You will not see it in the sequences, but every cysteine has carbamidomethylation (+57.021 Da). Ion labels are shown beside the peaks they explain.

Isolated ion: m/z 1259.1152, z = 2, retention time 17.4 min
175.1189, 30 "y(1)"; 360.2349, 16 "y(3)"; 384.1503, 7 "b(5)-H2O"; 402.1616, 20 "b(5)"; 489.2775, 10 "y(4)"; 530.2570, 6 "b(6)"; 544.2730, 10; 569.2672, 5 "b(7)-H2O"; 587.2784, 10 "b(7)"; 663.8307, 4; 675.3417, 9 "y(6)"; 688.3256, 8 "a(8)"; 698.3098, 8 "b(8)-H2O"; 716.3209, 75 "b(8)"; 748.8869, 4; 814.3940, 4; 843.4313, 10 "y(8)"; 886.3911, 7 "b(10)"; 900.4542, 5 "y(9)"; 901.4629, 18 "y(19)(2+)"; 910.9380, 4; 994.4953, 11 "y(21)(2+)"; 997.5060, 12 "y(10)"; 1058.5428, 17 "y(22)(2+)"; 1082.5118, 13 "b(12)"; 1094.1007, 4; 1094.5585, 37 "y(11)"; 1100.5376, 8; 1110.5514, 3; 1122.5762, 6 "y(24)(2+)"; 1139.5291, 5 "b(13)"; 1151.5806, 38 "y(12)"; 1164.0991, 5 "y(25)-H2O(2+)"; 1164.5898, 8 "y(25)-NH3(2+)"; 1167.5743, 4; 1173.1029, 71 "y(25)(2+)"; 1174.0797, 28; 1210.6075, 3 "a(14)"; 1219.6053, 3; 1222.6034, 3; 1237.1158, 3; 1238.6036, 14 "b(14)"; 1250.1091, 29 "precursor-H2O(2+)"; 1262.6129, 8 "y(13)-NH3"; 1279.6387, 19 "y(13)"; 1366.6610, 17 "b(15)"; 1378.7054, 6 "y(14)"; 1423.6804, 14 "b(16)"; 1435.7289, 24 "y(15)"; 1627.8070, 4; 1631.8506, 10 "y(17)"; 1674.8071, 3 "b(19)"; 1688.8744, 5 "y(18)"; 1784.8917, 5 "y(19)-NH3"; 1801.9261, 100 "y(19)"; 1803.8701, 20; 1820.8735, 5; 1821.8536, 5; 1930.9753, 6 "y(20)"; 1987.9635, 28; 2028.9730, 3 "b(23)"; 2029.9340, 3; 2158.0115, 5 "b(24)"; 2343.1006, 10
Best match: GDTGAKGEP(ox)GPVGVQGPPGPAGEEGKR
Confidence: 0.90
Mods: oxidation on P9
Monoisotopic mass: 2516.2255 Da
Error: -3.9 ppm
Share of listed intensity explained: 82%
Bond coverage: 20 of 26
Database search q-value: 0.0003
Species: Homo sapiens
Neutral mass: 2516.216 Da

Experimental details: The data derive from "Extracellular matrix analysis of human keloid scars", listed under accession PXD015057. Biological source: Homo sapiens. The sample: material: dermis (de-epithelialized skin); extract: 4 M guanidine hydrochloride (integral ECM fraction). Protein cleavage by trypsin. Source instrument: Q Exactive.